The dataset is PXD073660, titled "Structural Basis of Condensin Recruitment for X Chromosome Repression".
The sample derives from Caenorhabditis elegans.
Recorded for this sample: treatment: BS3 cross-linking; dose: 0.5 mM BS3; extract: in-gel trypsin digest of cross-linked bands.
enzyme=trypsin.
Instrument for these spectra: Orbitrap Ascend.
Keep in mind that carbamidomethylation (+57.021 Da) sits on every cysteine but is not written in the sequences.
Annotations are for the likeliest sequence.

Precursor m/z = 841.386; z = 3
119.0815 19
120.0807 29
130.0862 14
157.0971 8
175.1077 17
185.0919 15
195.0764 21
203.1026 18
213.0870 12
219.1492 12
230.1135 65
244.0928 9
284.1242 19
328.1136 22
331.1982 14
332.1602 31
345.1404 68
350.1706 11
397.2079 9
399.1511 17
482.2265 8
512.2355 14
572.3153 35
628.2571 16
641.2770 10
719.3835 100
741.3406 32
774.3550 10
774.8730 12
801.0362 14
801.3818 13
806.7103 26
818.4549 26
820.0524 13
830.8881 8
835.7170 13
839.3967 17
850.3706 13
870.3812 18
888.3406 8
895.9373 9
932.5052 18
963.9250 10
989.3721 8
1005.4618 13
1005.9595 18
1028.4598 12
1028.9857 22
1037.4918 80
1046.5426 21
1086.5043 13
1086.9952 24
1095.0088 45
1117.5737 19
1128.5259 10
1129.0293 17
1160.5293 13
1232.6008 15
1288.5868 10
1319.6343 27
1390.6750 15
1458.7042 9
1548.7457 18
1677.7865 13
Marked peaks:
y4: 482.2265
y8: 888.3406
y17(2+): 963.9250
y19(2+) +VF: 1086.9952
y20(2+) +F: 1160.5293
b2 +TT: 203.1026
b3 +F: 350.1706
y1-NH3: 130.0862
y3-CH4SO: 331.1982
y18-H2O(2+): 1028.4598
y20-CH4SO(2+): 1128.5259
b2-H2O: 185.0919
b3-H2O: 332.1602
a2: 175.1077
precursor-CH4SO(3+): 820.0524
precursor-NH3(3+): 835.7170
imm F: 120.0807
y20-CH4SO(2+) isotope: 1129.0293
Peptide matches:
1. TTFVFLDHLKDTDTSGM[Oxidation]DSTM[Oxidation]K | good, 90%
Calculated mass: 2521.1353 Da | Bonds covered: 5 of 21 | Protein: Chromosome condensation protein dpy-27 (dpy-27, P48996)